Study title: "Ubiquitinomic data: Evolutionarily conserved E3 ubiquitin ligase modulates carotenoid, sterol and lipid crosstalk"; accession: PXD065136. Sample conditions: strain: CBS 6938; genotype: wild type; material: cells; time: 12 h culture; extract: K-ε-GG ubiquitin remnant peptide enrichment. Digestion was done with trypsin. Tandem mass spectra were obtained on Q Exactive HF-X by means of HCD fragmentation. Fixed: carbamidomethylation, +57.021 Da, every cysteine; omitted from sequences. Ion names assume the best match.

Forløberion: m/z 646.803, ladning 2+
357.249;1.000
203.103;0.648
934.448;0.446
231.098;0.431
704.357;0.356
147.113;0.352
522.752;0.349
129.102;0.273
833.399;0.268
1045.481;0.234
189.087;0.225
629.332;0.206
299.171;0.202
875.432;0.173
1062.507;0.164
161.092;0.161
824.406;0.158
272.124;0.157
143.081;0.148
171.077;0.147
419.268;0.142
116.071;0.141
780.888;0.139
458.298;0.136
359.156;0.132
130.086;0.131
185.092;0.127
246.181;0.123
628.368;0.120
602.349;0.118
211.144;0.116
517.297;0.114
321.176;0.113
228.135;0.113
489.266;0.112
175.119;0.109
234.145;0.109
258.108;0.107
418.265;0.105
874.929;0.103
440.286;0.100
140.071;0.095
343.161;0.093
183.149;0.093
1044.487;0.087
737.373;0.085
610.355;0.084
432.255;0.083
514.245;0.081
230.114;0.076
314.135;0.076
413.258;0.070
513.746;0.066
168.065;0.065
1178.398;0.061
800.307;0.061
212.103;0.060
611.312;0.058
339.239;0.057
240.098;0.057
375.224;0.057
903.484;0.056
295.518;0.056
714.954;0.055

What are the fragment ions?
147.113 -> y1 | 246.181 -> y2 | 375.224 -> y3 | 489.266 -> y4 | 704.357 -> y6 | 833.399 -> y7 | 934.448 -> y8 | 1062.507 -> y9 | 231.098 -> b2 | 359.156 -> b3 | 129.102 -> y1-H2O | 130.086 -> y1-NH3 | 1044.487 -> y9-H2O | 1045.481 -> y9-NH3 | 522.752 -> y9-H2O 2+ | 203.103 -> a2 | 343.161 -> internal NEV

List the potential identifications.
#1 TEQTESQNEVK	very strong

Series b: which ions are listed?
b2 and b3.

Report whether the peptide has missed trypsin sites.
None were missed.

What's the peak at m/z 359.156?
It is b3 at m/z 359.156: the first 3 residues (TEQ), charge 1+.